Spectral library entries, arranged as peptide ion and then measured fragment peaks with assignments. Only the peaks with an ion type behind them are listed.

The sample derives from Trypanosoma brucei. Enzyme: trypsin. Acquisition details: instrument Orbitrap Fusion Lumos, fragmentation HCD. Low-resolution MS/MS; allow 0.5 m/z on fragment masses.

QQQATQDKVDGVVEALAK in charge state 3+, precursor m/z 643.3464
{200.2, 42}[y2-H2O] {218.2, 72}[y2] {229.2, 34}[a2]
{239.2, 42}[b2-H2O] {240.2, 100}[b2-NH3] {257.1, 49}[b2]
{331.3, 42}[y3] {367.3, 35}[b3-H2O] {368.2, 93}[b3-NH3]
{385.2, 30}[b3] {402.3, 45}[y4] {438.3, 32}[b4-H2O]
{439.2, 44}[b4-NH3] {505.4, 51}[b9-H2O^2] {531.4, 43}[y5]
{630.4, 64}[y6] {631.4, 31}[y6 isotope] {637.7, 33}[prec-H2O^3]
{772.6, 28}[y15^2] {782.4, 47}[b7-H2O] {786.5, 50}[y8]
{901.6, 82}[y9] {902.6, 47}[y9 isotope] {1000.7, 48}[y10]
ID confidence: firm, 99%